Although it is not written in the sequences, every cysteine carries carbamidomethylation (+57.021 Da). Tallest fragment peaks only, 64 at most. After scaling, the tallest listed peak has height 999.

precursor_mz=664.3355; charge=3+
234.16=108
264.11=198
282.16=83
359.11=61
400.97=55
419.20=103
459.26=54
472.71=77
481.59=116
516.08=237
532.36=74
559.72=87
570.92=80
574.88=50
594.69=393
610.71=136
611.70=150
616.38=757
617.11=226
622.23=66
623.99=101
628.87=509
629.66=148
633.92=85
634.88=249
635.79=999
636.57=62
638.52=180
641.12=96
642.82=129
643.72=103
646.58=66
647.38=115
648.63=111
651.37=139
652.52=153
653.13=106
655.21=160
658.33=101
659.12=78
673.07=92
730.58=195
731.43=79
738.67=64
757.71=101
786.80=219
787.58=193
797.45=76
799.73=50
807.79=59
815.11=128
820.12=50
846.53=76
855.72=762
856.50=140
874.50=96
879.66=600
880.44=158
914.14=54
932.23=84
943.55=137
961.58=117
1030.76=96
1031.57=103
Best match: SGHHIDNLSPSIVRDESK 0.99
Elemental formula: C83H135N27O30; Calculated mass: 1989.9868 Da; Share of listed intensity explained: 42%; Cleavages seen: 10 of 17; Neutral mass: 1989.985 Da
Peak assignments:
234.16=108 y2
264.11=198 b3-H2O
282.16=83 b3
359.11=61 ?
400.97=55 ?
419.20=103 b4
459.26=54 ?
472.71=77 ?
481.59=116 ?
516.08=237 y9++
532.36=74 b5
559.72=87 y10++
570.92=80 y15+++
574.88=50 ?
594.69=393 ?
610.71=136 ?
611.70=150 ?
616.38=757 ?
617.11=226 ?
622.23=66 ?
623.99=101 ?
628.87=509 ?
629.66=148 ?
633.92=85 ?
634.88=249 ?
635.79=999 y17+++
636.57=62 ?
638.52=180 ?
641.12=96 ?
642.82=129 ?
643.72=103 ?
646.58=66 ?
647.38=115 b6
648.63=111 ?
651.37=139 ?
652.52=153 ?
653.13=106 ?
655.21=160 ?
658.33=101 ?
659.12=78 ?
673.07=92 y12++
730.58=195 y13++
731.43=79 ?
738.67=64 ?
757.71=101 b14++
786.80=219 y14++
787.58=193 ?
797.45=76 ?
799.73=50 ?
807.79=59 ?
815.11=128 b15++
820.12=50 ?
846.53=76 ?
855.72=762 y15++
856.50=140 ?
874.50=96 b8
879.66=600 b16++
880.44=158 ?
914.14=54 b17-H2O++
932.23=84 ?
943.55=137 ?
961.58=117 b9
1030.76=96 ?
1031.57=103 ?

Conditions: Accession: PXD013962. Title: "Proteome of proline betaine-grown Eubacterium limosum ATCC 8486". The sample originates from Eubacterium limosum. Sample conditions: strain: ATCC 8486; material: cells; medium: defined medium with 50 mM proline betaine; treatment: growth substrate proline betaine. Proteins were subjected to digestion with trypsin. Mass spectrometer used: Orbitrap Fusion. The fragment scans are low resolution (about ±0.5 m/z).